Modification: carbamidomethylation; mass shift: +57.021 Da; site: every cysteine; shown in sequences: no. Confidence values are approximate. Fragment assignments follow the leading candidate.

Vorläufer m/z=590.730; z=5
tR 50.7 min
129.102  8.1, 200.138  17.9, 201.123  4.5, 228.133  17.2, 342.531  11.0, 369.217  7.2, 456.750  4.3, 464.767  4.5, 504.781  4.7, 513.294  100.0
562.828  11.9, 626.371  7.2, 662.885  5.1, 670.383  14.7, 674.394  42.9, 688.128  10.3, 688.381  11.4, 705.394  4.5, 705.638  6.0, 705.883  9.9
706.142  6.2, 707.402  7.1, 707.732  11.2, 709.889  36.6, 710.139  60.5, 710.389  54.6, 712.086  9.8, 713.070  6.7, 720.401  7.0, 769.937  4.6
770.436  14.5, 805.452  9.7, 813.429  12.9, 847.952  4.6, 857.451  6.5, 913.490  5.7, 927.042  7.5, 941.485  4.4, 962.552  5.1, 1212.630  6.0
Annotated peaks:
464.767: y8(2+)
513.294: y9(2+) +P
342.531: y9(3+)
562.828: y10(2+) +V
662.885: y12(2+) +SL
720.401: y13(2+) +D
769.937: y14(2+) +V
805.452: y15(2+) +A
670.383: y19(3+)
713.070: y20(3+) +Q
201.123: b2 +IS
813.429: b7
941.485: b8 +Q
1212.630: b11 +TGI
913.490: b17(2+)
504.781: y9-17(2+)
847.952: b16-18(2+)
Ranked matches:
- ISVREPMQTGIKAVDSLVPIGRGQREL, probability 90%
Modified residues: none; Elemental formula: C127H221N39O39S; Calculated mass: 2948.6230 Da; Matched intensity: 37%; Bonds covered: 11 of 26; Protein match: ATP synthase F(1) complex subunit alpha, mitochondrial (ATP5F1A, P25705); Organism: Homo sapiens

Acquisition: The sample derives from Homo sapiens. The experiment used HCD for fragmentation.